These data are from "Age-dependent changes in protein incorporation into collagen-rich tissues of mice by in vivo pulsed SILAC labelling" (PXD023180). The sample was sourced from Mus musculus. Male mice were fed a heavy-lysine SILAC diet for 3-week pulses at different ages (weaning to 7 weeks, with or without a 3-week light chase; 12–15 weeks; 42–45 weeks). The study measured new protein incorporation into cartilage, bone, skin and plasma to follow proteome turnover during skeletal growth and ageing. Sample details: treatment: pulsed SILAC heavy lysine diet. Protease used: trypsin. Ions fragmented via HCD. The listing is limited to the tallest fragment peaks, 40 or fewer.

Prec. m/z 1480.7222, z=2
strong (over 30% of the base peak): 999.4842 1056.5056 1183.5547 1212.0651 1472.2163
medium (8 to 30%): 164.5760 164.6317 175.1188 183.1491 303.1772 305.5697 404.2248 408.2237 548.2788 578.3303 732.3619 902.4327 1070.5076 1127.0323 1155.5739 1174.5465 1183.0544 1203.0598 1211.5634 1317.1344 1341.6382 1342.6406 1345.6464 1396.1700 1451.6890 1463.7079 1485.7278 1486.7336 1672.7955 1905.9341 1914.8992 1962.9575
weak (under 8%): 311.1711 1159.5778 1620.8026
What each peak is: none
Peptide matches: no confident match